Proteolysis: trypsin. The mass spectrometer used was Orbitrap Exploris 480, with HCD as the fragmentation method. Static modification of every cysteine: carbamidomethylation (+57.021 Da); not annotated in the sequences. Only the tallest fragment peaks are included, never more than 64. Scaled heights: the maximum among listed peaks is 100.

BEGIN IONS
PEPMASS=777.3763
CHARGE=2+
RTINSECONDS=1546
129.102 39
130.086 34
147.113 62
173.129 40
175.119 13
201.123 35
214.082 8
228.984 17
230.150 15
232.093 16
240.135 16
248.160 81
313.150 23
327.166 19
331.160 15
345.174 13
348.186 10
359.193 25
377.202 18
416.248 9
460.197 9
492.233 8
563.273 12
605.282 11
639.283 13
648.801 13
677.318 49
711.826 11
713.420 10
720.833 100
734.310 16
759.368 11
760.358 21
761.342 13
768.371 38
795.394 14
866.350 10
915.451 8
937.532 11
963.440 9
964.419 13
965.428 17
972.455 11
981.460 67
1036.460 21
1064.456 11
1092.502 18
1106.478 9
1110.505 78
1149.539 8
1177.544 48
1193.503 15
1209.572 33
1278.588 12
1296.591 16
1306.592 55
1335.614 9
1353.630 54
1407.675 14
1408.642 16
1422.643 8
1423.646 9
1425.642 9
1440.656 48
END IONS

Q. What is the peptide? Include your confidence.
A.
#1 ISGSVEGERFDETK [near certain, 99%]

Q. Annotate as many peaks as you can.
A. {"720.833": "y13++", "248.160": "y2", "1110.505": "y9", "981.460": "y8", "147.113": "y1", "1306.592": "b12", "1353.630": "y12", "677.318": "y12++", "1177.544": "b11", "1440.656": "y13", "173.129": "a2", "129.102": "y1-H2O", "768.371": "precursor-H2O++", "201.123": "b2", "130.086": "y1-NH3", "1209.572": "y10", "359.193": "y3-H2O", "327.166": "b4-H2O", "1092.502": "y9-H2O", "377.202": "y3", "1296.591": "y11", "240.135": "b3-H2O", "232.093": "int(SGS)", "230.150": "a3", "331.160": "int(SGSV)", "795.394": "y6", "345.174": "b4", "648.801": "y11++", "1278.588": "y11-H2O", "605.282": "y10++", "711.826": "y13-H2O++", "963.440": "y8-H2O", "1335.614": "y12-H2O", "1423.646": "y13-NH3", "492.233": "y4", "214.082": "int(SGS-H2O)", "915.451": "b9", "1422.643": "y13-H2O"}

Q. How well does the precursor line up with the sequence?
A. Theoretical m/z = 777.3757, thus error = +0.7 ppm.

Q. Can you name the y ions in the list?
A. y1, y2, y3, y4, y6, y8, y9, y10, y11, y12 and y13.

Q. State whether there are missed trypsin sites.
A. The count is 1, after R9.